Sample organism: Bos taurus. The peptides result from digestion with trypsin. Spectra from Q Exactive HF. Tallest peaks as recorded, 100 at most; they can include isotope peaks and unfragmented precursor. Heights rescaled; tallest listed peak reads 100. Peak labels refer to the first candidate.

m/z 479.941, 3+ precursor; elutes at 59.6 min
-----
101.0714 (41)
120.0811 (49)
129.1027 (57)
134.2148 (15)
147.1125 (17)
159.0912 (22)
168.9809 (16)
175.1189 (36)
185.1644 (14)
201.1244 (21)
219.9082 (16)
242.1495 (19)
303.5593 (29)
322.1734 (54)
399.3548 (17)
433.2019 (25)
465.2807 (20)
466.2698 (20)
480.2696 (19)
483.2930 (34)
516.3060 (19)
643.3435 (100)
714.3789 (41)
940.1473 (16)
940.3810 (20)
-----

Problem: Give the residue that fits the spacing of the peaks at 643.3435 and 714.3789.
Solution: Subtraction gives 71.0354, which matches the residue mass of alanine (A) (71.0371).

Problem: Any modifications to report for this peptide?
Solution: The answer is no.

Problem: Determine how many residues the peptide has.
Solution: 13 amino acid residues.

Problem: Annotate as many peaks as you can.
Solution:
ion	m/z
y1+	175.1189
y3+	433.2019
y5+	643.3435
y5++	322.1734
y6+	714.3789
b2+	242.1495
b5+	483.2930
b5-H2O+	465.2807
b5-NH3+	466.2698
a1+	101.0714

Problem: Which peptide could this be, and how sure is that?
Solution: QLAGILQAPLEER
Confidence in the match: 0.99

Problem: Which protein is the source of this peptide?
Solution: Vacuolar protein-sorting-associated protein 36 (VPS36, A5PK00), residues 248 to 260.

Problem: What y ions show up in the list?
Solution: y1, y3, y5 and y6.